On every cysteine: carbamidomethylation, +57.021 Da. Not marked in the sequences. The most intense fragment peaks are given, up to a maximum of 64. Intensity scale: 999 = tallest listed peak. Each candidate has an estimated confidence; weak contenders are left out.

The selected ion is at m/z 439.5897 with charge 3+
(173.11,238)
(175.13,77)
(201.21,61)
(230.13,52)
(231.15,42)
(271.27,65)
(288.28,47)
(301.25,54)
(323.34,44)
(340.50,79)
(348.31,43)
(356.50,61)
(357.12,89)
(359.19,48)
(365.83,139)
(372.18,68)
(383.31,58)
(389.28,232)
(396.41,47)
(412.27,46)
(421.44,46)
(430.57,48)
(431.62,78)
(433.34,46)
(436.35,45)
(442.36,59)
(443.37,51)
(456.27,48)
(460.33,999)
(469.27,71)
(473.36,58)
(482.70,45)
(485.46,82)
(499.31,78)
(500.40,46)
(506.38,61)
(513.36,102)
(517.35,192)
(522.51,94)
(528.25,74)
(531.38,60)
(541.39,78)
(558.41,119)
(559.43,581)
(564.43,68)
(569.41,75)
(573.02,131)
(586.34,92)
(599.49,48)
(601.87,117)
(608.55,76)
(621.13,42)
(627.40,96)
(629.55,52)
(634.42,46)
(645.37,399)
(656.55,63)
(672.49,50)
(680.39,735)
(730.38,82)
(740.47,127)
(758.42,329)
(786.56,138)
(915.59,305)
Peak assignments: 173.11 (b2), 175.13 (y1), 288.28 (y2), 323.34 (b6^2), 389.28 (y3), 442.36 (y4-H2O), 460.33 (y4), 513.36 (b5-H2O or y9-H2O^2), 522.51 (y9^2), 531.38 (b5), 541.39 (y5-H2O), 559.43 (y5), 573.02 (y10^2), 608.55 (y11^2), 627.40 (b6-H2O), 645.37 (b6), 672.49 (y6), 740.47 (b7-H2O), 758.42 (b7), 786.56 (y7), 915.59 (y8)
Ranking:
1) TATKENIVATLR - 0.99
Modifications: none; Theoretical neutral mass: 1315.7460 Da; Residues the ladder does not order: none

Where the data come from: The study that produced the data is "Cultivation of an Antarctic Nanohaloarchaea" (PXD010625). Recorded for this sample: run type: fraction series; organism: Candidatus Nanohaloarchaeum antarcticus with Halorubrum lacusprofundi (enrichment co-culture); material: cells (whole cell protein extract); extract: SDS-PAGE gel slice, in-gel trypsin digest; fraction: gel slice 95-175 kDa. Proteins were proteolysed with trypsin. Mass spectrometer: Orbitrap Fusion Lumos. The fragment scans are low resolution (about ±0.5 m/z).